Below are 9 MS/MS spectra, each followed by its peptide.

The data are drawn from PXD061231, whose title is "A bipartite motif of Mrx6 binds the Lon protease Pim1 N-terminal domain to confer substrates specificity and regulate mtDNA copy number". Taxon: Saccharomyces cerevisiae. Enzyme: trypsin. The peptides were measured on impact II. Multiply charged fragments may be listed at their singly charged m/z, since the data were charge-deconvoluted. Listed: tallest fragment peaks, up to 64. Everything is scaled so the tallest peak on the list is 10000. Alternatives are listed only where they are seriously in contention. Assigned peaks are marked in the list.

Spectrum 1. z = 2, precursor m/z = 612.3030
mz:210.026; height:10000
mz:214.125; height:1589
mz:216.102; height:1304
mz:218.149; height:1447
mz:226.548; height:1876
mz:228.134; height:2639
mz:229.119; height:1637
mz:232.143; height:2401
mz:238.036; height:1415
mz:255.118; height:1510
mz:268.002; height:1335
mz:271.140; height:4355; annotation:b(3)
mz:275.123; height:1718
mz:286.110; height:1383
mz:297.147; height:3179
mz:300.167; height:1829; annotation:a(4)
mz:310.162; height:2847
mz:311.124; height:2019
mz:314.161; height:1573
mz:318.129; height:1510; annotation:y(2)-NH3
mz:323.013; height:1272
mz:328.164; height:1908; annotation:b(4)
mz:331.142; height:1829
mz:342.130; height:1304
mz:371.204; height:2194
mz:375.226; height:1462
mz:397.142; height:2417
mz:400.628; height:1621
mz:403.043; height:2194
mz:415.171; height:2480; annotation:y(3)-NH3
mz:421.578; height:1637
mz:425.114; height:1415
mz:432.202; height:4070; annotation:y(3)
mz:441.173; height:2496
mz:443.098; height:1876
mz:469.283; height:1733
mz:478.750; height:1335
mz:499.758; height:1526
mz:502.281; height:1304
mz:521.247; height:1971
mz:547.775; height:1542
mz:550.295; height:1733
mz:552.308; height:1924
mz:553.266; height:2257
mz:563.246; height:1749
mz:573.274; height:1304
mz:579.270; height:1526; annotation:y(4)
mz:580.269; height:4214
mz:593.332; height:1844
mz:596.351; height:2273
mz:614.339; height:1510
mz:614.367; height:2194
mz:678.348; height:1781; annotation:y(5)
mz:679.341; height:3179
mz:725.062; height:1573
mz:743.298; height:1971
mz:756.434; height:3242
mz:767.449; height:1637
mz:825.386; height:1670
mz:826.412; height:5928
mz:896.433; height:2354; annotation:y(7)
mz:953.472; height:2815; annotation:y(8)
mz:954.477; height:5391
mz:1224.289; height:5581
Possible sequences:
#1 NGVGAFVFPC(cam)R (confident, 99%)

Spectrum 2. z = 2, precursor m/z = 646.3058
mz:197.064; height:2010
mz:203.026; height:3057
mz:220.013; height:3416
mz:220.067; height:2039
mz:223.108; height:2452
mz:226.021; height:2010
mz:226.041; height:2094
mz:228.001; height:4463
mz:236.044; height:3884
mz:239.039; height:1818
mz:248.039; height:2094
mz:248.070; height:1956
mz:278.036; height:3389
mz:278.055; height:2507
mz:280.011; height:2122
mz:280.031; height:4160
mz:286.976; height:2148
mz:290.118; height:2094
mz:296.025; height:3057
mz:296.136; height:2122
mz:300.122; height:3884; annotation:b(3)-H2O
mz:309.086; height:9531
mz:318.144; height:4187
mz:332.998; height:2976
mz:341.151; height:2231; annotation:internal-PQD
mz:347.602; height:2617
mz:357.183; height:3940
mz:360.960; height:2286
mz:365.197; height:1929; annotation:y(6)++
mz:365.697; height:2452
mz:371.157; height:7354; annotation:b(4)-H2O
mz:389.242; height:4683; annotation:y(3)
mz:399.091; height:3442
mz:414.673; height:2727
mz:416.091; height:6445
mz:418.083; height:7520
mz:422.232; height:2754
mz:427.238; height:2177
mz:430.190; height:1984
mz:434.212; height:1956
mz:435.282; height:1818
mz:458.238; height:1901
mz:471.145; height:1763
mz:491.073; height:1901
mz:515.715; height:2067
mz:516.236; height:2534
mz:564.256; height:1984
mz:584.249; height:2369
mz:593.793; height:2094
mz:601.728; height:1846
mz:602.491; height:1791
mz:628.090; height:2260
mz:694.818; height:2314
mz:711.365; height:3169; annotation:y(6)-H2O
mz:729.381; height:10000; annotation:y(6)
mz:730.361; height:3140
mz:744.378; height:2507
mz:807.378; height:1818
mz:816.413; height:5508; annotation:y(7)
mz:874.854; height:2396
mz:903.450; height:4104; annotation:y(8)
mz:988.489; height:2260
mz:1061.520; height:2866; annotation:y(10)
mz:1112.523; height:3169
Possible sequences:
#1 (ac)-TSSASSPQDLEK (fairly confident, 90%)

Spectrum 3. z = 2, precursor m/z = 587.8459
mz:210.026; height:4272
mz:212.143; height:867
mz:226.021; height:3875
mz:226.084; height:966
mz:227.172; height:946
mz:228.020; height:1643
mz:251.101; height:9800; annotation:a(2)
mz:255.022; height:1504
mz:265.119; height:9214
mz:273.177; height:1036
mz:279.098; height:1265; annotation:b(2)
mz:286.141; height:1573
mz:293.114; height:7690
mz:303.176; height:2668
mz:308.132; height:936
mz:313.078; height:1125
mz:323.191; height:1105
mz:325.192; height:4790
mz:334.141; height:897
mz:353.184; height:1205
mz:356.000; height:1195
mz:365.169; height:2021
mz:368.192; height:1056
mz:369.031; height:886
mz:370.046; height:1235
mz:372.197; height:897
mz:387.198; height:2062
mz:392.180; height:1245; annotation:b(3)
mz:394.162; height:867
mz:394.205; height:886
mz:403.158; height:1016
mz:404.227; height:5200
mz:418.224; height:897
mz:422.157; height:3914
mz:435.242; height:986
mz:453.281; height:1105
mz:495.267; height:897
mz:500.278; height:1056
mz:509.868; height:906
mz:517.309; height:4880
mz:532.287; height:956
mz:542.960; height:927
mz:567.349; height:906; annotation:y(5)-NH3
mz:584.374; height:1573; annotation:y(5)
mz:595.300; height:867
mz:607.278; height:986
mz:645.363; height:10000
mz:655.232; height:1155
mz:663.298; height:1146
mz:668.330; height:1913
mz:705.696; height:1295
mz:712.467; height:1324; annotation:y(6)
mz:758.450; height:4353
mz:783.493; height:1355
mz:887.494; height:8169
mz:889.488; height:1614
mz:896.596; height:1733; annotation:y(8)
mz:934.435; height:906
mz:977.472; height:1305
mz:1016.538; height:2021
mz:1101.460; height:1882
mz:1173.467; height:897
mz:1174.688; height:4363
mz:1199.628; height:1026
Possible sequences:
#1 DYLAKPNILK (fairly confident, 90%)

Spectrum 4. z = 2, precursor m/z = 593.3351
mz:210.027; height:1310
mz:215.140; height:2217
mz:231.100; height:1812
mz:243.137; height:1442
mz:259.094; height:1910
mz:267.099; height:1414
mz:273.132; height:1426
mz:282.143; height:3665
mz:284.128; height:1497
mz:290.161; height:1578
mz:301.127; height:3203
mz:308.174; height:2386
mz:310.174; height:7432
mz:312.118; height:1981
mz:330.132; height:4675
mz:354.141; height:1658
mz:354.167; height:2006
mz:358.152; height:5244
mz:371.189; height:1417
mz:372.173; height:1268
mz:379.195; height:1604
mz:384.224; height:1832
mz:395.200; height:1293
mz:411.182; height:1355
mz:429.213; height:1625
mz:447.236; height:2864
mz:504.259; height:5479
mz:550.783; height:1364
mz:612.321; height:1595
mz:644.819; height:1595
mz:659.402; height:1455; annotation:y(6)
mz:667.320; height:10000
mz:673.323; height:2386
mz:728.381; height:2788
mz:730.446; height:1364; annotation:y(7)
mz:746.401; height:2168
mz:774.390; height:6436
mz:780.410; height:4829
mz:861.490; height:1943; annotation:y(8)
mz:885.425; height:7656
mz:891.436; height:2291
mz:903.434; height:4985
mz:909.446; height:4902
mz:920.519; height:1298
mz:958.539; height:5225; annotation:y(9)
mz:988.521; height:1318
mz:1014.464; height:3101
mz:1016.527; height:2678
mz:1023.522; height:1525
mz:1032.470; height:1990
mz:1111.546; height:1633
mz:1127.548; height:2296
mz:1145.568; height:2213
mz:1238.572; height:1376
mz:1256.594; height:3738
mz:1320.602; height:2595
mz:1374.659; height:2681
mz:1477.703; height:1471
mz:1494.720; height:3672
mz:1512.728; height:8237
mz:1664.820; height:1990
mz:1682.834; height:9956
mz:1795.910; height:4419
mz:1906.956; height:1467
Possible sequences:
#1 NIPMAAQLISK (fairly confident, 90%)

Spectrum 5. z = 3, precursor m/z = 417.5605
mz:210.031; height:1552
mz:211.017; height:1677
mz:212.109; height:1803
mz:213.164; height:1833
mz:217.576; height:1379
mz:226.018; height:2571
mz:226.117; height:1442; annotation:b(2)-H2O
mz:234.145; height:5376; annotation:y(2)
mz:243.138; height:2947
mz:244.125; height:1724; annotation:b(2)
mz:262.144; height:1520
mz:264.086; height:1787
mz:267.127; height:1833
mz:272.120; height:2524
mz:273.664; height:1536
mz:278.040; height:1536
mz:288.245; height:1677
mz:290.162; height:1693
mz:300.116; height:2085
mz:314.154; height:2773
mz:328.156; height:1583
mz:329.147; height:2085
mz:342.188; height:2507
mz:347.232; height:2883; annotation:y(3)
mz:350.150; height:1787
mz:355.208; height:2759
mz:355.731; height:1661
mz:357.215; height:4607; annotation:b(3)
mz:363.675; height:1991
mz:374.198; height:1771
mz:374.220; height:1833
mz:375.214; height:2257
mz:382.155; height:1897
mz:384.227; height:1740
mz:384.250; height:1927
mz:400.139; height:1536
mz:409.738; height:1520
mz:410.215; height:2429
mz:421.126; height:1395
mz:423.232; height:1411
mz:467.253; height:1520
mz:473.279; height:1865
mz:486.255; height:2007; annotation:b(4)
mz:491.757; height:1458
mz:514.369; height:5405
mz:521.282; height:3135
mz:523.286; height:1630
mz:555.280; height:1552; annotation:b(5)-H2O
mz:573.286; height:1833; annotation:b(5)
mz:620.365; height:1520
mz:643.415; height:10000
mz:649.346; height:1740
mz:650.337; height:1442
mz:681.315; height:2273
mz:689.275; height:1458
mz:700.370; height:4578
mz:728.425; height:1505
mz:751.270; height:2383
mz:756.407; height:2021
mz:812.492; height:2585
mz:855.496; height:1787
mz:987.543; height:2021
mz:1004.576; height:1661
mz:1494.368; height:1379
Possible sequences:
#1 KDLESLSMISK (confident, 98%)

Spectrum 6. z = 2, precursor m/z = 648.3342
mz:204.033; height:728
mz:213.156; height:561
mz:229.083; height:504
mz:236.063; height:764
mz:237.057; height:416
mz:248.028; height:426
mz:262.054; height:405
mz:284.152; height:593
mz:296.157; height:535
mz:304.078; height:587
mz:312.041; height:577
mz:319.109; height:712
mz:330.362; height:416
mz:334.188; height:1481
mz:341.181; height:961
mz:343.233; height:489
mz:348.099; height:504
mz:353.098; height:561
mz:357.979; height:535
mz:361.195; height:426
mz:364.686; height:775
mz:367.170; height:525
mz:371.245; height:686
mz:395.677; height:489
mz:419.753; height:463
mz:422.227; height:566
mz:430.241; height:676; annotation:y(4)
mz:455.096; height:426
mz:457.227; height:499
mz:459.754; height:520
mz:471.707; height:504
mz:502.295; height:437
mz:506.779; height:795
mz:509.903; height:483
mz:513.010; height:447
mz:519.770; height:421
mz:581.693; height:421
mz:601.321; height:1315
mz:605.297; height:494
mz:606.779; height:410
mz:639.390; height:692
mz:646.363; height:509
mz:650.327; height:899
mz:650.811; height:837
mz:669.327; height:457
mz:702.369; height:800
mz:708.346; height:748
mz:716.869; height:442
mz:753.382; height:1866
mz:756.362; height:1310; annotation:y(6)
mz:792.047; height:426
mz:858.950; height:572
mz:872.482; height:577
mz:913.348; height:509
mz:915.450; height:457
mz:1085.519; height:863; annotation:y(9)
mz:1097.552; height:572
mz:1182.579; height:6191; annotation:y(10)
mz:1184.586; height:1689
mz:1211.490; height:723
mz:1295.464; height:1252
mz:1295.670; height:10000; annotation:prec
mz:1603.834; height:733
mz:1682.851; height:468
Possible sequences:
#1 IPESLYYPSAR (fairly confident, 90%)

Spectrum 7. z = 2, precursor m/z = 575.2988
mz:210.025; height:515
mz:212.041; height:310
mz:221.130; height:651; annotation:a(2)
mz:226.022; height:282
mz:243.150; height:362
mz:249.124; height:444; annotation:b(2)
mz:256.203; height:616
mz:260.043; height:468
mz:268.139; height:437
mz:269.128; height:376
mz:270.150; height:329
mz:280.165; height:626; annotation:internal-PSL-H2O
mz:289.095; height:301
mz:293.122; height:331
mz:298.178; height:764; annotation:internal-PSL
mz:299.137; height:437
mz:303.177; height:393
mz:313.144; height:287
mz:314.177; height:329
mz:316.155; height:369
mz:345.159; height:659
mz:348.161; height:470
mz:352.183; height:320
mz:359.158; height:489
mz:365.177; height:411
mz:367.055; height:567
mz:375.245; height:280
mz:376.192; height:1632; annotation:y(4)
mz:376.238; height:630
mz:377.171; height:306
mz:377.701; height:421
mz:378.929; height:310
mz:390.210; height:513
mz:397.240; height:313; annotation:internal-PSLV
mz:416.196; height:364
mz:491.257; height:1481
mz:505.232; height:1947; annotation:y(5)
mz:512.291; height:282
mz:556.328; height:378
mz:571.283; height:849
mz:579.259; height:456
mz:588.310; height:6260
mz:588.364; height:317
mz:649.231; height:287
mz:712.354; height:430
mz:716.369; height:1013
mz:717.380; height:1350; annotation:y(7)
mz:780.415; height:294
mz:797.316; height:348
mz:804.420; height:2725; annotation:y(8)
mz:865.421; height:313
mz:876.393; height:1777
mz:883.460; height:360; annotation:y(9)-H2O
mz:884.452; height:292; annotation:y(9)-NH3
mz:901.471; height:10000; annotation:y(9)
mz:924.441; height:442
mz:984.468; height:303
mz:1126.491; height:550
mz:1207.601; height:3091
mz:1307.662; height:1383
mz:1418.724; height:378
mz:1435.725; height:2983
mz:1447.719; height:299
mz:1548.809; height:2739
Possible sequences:
#1 FTPSLVEGGSR (confident, 99%)

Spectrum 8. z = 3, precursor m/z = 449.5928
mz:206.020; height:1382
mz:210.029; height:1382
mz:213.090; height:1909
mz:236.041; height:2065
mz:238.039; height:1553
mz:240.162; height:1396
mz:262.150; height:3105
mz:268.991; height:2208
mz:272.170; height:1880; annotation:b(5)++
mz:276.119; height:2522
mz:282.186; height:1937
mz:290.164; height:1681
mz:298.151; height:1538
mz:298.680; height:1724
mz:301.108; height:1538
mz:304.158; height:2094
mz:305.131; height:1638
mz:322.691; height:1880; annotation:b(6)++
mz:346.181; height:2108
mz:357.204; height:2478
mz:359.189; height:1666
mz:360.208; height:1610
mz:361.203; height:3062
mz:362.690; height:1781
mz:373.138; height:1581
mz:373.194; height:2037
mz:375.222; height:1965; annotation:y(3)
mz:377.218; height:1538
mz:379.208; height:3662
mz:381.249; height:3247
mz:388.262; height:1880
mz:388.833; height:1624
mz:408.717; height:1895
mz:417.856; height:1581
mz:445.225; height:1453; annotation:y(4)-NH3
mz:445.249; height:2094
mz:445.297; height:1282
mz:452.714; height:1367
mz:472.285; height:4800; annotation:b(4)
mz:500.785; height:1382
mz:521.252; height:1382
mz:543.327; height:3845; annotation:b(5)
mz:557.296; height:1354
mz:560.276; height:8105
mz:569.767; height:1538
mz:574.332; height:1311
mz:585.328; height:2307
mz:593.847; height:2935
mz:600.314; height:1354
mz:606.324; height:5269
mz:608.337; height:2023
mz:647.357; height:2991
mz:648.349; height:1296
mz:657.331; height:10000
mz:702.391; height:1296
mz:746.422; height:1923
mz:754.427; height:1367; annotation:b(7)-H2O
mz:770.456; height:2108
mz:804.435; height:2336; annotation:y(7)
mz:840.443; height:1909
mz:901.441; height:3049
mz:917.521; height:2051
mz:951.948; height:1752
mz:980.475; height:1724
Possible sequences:
#1 RTTLATQLSVEK (fairly confident, 90%)

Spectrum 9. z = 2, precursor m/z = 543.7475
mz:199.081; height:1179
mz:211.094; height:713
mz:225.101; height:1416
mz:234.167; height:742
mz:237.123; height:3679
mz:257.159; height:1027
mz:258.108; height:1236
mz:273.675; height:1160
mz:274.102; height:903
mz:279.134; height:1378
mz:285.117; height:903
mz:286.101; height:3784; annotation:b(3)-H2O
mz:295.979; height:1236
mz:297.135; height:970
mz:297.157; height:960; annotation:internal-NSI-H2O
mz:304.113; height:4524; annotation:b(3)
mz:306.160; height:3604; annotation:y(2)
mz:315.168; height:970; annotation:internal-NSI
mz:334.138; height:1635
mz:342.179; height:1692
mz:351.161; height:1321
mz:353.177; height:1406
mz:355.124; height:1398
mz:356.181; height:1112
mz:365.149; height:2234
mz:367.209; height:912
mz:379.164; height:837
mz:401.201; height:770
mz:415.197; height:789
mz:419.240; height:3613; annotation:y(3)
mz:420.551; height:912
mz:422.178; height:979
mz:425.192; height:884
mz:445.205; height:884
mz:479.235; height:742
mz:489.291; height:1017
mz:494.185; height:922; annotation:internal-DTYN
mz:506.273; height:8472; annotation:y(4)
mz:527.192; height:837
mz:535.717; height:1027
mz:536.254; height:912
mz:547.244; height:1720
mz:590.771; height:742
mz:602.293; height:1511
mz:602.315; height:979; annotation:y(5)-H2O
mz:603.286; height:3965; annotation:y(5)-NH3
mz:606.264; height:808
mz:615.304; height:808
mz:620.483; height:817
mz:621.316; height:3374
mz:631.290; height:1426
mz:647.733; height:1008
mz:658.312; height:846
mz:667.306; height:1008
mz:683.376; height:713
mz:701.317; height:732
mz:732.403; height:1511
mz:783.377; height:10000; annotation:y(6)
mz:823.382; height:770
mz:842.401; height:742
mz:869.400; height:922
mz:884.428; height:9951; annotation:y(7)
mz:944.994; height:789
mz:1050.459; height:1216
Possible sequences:
#1 SDTYNSIMR (confident, 98%)